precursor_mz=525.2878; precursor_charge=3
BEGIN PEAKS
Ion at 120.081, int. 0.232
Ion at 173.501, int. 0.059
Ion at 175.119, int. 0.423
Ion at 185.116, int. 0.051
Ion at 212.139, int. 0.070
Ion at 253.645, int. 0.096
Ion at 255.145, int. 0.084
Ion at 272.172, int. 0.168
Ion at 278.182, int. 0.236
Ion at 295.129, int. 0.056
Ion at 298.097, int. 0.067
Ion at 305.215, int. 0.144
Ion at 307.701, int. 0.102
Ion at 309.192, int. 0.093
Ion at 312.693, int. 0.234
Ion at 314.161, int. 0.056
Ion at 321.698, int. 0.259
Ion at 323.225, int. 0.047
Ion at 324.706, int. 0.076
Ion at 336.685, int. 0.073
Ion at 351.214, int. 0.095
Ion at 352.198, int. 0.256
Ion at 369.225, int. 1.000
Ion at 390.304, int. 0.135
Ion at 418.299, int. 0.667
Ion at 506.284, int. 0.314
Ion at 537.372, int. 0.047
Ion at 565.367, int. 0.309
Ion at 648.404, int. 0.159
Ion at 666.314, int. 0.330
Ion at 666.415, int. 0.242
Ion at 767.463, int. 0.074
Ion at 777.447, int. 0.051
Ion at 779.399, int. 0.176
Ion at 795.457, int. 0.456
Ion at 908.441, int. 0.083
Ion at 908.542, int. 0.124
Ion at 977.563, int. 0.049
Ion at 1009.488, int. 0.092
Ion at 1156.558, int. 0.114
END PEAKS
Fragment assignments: 175.119 [y1+ +R], 272.172 [y2+ +P], 369.225 [y3+ +P], 185.116 [y3++], 506.284 [y4+ +H], 253.645 [y4++], 666.314 [y5+ +C[+57.0215]], 779.399 [y6+ +L], 908.441 [y7+ +E], 1009.488 [y8+ +T], 1156.558 [y9+ +F], 418.299 [b1+ +[+304.2071]-L], 565.367 [b2+ +F], 666.415 [b3+ +T], 795.457 [b4+ +E], 908.542 [b5+ +L], 255.145 [y2-NH3+], 351.214 [y3-H2O+], 352.198 [y3-NH3+], 648.404 [b3-H2O+], 777.447 [b4-H2O+], 390.304 [a1+], 537.372 [a2+], 767.463 [a4+], 298.097 [int. C[+57.0215]H], 120.081 [F immonium], 305.215 [whole tag]
Best candidate: [+304.2071]-LFTELC[+57.0215]HPPR
Conf.: almost certain
Mods: a TMTpro tag on the N-terminus and carbamidomethylation on C6
Elemental formula: C65[13C]7H113N17[15N]2O18S
Explained intensity: 81%
Bonds covered: 9 of 9
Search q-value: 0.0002
Neutral mass: 1572.842 Da
Order taken from the database: none

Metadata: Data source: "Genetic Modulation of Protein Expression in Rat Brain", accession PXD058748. The material is from Rattus norvegicus. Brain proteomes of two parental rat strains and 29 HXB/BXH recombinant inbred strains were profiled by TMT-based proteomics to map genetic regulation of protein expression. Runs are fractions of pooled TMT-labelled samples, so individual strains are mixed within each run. Conditions of this sample: material: whole brain. Protease for the digest: trypsin. MS/MS on Orbitrap Fusion, fragmentation by HCD.